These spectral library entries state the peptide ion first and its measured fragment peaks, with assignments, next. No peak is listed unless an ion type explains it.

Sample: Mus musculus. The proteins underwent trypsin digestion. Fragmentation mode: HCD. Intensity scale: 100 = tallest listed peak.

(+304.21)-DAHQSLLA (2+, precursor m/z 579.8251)
[
110.071;21 imm. H,
173.128;2 internal SL-CO,
188.103;1 internal QS-CO,
198.087;5 internal QS-H2O,
199.181;2 internal LL-CO,
201.123;2 internal SL,
203.139;5 y2,
209.103;3 internal AH,
216.098;6 internal QS,
227.176;2 internal LL,
266.125;2 internal HQ,
305.214;1 tag ion,
311.171;4 internal QSL-H2O,
329.182;4 internal QSL,
337.162;3 internal AHQ,
369.696;2 b4-H2O(2+),
378.702;72 b4(2+),
413.213;91 b5-H2O(2+),
420.241;23 b1,
422.218;100 b5(2+),
424.194;3 internal AHQS,
463.284;2 a2,
469.755;26 b6-H2O(2+),
478.760;9 b6(2+),
491.279;25 b2,
535.301;2 b7(2+),
571.312;1 prec-NH3(2+),
600.343;11 a3,
628.338;47 b3,
756.395;4 b4,
825.418;1 b5-H2O,
843.429;2 b5
]
ID confidence: 99%

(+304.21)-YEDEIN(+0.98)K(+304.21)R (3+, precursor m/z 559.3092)
[
136.076;5 imm. Y,
158.092;4 y1-NH3,
175.119;23 y1,
304.214;100 y2(2+),
418.269;8 y4(2+),
468.278;9 b1,
473.785;4 y5-H2O(2+),
482.791;24 y5(2+),
540.304;5 y6(2+),
597.321;10 b2,
607.420;13 y2,
705.422;7 y3-NH3,
712.347;30 b3,
813.396;5 a4,
841.391;19 b4,
1069.501;36 b6
]
ID confidence: 99%

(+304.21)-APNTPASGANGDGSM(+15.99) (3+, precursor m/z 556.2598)
[
141.102;10 internal PA-CO,
145.061;4 internal SG,
166.053;80 y1,
169.097;13 internal PA,
172.072;4 internal NG,
189.087;8 y2-CH4SO,
212.103;10 internal PN,
216.098;4 internal NT,
235.075;6 y2-H2O,
238.119;4 internal PAS-H2O,
253.085;18 y2,
256.129;6 internal PAS,
287.099;3 internal NGD,
292.096;9 y3-H2O,
295.140;5 internal PNT-H2O,
305.214;5 tag ion,
310.107;8 y3,
313.151;7 internal PNT,
348.257;9 a1,
376.251;100 b1,
384.188;5 internal NTPA,
464.144;3 y5-H2O,
482.155;3 y5,
498.231;4 internal PASGAN,
559.353;5 a3,
587.348;65 b3,
660.400;14 a4,
670.385;18 b4-H2O,
688.395;46 b4,
856.485;4 b6,
915.380;3 y11-CH4SO,
979.379;3 y11
]
ID confidence: 99%